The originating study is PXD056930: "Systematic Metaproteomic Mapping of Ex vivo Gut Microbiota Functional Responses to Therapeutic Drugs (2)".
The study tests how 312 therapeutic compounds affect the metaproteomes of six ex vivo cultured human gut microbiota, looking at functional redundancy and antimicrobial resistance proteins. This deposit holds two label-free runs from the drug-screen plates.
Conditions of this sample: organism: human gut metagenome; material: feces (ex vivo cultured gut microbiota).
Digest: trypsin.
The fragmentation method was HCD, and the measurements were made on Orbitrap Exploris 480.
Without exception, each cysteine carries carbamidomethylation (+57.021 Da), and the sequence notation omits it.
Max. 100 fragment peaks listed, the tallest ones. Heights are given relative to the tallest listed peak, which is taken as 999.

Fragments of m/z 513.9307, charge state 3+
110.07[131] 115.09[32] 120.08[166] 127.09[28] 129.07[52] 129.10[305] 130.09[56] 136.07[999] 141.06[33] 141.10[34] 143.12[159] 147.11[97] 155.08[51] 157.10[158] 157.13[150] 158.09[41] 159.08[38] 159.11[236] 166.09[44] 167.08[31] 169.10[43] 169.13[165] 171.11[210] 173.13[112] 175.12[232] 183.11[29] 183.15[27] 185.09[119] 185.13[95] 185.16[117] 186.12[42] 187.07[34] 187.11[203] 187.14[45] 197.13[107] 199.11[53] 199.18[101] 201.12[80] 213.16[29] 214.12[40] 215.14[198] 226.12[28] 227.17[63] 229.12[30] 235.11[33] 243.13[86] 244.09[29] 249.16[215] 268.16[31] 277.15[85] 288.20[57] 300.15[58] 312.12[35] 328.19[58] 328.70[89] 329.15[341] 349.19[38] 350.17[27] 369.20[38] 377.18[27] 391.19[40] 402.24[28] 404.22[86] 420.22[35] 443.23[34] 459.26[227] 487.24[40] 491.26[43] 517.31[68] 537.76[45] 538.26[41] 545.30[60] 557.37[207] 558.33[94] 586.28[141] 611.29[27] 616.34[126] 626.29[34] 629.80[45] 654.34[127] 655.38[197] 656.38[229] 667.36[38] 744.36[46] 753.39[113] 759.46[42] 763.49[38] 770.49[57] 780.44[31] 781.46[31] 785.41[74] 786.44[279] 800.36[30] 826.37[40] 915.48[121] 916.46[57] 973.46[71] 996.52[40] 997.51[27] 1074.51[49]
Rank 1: IAPSPTGMMHLGTAR, 0.90
Formula: C65H110N20O19S2
Monoisotopic mass: 1538.7698 Da
Backbone bonds with an ion: 9 of 14
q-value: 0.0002
Neutral mass: 1538.770 Da
Residues the ladder does not order: I1-A2, G7-M8, M9-H10, G12-A14
Assignments:
175.12	y(1)
404.22	y(4)
517.31	y(5)
785.41	y(7)
973.46	y(9)
487.24	y(9)^2
1074.51	y(10)
537.76	y(10)^2
586.28	y(11)^2
629.80	y(12)^2
185.13	b(2)
158.09	y(1)-17
157.13	a(2)
110.07	imm. H